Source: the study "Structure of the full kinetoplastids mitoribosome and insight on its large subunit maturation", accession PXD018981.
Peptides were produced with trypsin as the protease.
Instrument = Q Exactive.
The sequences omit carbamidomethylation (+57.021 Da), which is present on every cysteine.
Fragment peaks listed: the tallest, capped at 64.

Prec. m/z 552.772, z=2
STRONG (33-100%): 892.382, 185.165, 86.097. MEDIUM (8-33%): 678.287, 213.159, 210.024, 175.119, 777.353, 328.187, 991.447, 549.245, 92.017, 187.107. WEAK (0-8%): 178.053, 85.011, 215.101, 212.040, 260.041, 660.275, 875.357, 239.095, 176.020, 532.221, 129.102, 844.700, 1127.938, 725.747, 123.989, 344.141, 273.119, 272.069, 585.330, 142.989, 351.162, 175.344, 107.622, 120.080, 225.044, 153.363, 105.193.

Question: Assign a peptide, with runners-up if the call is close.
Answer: {"LVDVECVDR": 0.99}

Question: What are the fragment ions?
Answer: 86.097 imm(L/I), 175.119 y1, 185.165 a2, 187.107 int VD-28, 213.159 b2, 215.101 int VD, 273.119 y2-17, 328.187 b3, 532.221 y4-17, 549.245 y4, 660.275 y5-18, 678.287 y5, 777.353 y6, 875.357 y7-17, 892.382 y7, 991.447 y8

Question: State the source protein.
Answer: Trafficking protein particle complex subunit (C3747_97g160, A0A2V2WI27, Trypanosoma cruzi), residues 65 to 73; it is shared, with other genes numbering 1.